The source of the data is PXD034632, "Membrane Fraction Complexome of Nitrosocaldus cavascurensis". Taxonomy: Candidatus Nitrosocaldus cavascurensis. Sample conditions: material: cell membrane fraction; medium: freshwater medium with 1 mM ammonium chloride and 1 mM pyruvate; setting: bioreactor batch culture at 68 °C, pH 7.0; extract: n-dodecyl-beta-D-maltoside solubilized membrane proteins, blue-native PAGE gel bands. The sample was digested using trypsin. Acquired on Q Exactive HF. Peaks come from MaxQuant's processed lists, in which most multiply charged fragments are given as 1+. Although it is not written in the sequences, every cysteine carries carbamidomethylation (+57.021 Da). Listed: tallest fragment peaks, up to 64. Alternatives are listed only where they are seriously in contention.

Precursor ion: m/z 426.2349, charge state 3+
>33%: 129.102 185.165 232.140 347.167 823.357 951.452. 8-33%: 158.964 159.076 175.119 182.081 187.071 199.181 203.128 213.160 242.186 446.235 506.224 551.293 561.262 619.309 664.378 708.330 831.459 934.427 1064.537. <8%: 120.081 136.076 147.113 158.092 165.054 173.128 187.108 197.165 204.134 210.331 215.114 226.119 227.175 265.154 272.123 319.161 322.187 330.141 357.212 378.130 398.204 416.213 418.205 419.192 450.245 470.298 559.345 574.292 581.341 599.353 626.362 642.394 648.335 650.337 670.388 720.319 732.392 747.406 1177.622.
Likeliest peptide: VIIKDFDVDGR [99%]
Mods: none
Theoretical neutral mass: 1275.6823 Da
Precursor mass error: +0.4 ppm
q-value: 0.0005
Species: Candidatus Nitrosocaldus
Residues whose order the peaks leave open: none
Assignments:
- 823.357: y7
- 951.452: y8
- 185.165: a2
- 232.140: y2
- 347.167: y3
- 708.330: y6
- 446.235: y4
- 1064.537: y9
- 561.262: y5
- 213.160: b2
- 199.181: internal II-CO
- 242.186: internal IK
- 934.427: y8-NH3
- 831.459: b7
- 175.119: y1
- 506.224: internal KDFD
- 1177.622: y10
- 357.212: internal IKD
- 120.081: immonium F
- 272.123: internal VDG
- 158.092: y1-NH3
- 227.175: internal II
- 215.114: y2-NH3
- 378.130: internal DFD
- 330.141: y3-NH3
- 470.298: internal IIKD